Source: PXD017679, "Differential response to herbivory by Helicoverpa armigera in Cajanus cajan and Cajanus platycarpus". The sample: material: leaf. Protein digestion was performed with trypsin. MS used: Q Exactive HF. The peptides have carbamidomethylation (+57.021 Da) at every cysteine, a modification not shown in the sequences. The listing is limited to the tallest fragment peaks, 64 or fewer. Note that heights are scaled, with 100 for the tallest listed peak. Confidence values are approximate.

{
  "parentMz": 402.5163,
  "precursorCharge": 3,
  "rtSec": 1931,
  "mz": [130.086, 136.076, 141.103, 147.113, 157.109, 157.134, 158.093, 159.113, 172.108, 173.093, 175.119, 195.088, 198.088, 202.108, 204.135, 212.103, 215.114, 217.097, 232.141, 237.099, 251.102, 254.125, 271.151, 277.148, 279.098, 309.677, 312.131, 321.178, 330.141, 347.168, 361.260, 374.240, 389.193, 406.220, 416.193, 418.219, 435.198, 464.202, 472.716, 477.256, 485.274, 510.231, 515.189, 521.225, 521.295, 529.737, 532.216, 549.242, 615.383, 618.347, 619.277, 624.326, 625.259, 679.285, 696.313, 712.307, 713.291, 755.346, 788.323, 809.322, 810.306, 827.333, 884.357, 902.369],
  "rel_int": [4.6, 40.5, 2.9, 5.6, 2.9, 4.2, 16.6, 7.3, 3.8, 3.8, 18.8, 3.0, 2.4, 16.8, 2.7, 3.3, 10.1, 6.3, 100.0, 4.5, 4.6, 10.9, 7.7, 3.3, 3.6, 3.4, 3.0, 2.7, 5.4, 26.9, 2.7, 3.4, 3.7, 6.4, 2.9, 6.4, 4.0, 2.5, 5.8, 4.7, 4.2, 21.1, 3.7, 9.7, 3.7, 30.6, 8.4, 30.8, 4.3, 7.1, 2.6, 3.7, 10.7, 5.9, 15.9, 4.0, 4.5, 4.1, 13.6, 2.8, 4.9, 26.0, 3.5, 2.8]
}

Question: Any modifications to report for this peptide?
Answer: The answer is no.

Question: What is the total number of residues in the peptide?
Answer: 9 residues.

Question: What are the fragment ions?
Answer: 136.08 (immonium Y), 157.11 (y1-18), 158.09 (y1-17), 175.12 (y1), 215.11 (y2-17), 232.14 (y2), 251.10 (int YD-28), 271.15 (int NR), 279.10 (int YD), 330.14 (y3-17), 347.17 (y3), 418.22 (b3), 435.20 (int RYD), 464.20 (y7-17(2+)), 472.72 (y7(2+)), 510.23 (y4), 521.23 (y8-17(2+)), 529.74 (y8(2+)), 549.24 (int NRYD), 625.26 (y5), 679.29 (b5-17), 696.31 (b5), 788.32 (y6)

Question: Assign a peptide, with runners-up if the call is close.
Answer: FNRYDYDGR
Match confidence: 99%

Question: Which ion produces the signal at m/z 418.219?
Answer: m/z 418.219 represents b3, namely the first 3 residues (FNR), charge 1+.

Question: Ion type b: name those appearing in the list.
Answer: b3 and b5.

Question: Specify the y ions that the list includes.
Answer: y1, y2, y3, y4, y5, y6, y7 and y8.

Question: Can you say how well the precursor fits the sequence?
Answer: The theoretical m/z is 402.5160, which gives an error of +0.8 ppm.